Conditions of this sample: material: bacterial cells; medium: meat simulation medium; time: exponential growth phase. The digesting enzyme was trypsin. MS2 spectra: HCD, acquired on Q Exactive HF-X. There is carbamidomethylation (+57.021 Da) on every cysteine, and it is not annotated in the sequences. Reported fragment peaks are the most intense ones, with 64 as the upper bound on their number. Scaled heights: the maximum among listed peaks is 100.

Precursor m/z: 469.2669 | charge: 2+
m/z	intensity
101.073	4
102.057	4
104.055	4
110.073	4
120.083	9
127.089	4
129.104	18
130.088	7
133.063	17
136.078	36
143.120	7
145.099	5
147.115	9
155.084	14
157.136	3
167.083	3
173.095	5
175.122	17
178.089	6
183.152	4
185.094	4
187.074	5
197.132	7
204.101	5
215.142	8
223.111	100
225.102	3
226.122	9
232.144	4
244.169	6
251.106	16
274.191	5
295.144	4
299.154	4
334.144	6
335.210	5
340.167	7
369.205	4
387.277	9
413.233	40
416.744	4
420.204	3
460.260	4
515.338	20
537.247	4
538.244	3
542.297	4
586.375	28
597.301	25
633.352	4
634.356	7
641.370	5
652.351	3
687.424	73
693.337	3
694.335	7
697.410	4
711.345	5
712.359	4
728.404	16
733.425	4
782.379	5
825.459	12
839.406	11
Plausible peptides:
#1 SYTAQLVR (99%)
Modified residues: none
Calculated monoisotopic mass: 936.5029 Da
Share of listed intensity explained: 51%
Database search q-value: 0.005
Peaks accounted for:
101.073	4	Imm-Q
102.057	4	n/a
104.055	4	n/a
110.073	4	n/a
120.083	9	n/a
127.089	4	n/a
129.104	18	n/a
130.088	7	n/a
133.063	17	n/a
136.078	36	Imm-Y
143.120	7	n/a
145.099	5	internal-TA-CO
147.115	9	n/a
155.084	14	internal-TA-H2O
157.136	3	n/a
167.083	3	n/a
173.095	5	internal-TA
175.122	17	y1+
178.089	6	n/a
183.152	4	n/a
185.094	4	n/a
187.074	5	n/a
197.132	7	n/a
204.101	5	n/a
215.142	8	n/a
223.111	100	a2+
225.102	3	n/a
226.122	9	n/a
232.144	4	n/a
244.169	6	n/a
251.106	16	b2+
274.191	5	y2+
295.144	4	n/a
299.154	4	n/a
334.144	6	b3-H2O+
335.210	5	y6-H2O++
340.167	7	n/a
369.205	4	n/a
387.277	9	y3+
413.233	40	n/a
416.744	4	y7-H2O++
420.204	3	n/a
460.260	4	precursor-H2O++
515.338	20	y4+
537.247	4	n/a
538.244	3	n/a
542.297	4	n/a
586.375	28	y5+
597.301	25	n/a
633.352	4	n/a
634.356	7	n/a
641.370	5	n/a
652.351	3	n/a
687.424	73	y6+
693.337	3	n/a
694.335	7	n/a
697.410	4	n/a
711.345	5	n/a
712.359	4	n/a
728.404	16	n/a
733.425	4	n/a
782.379	5	n/a
825.459	12	n/a
839.406	11	n/a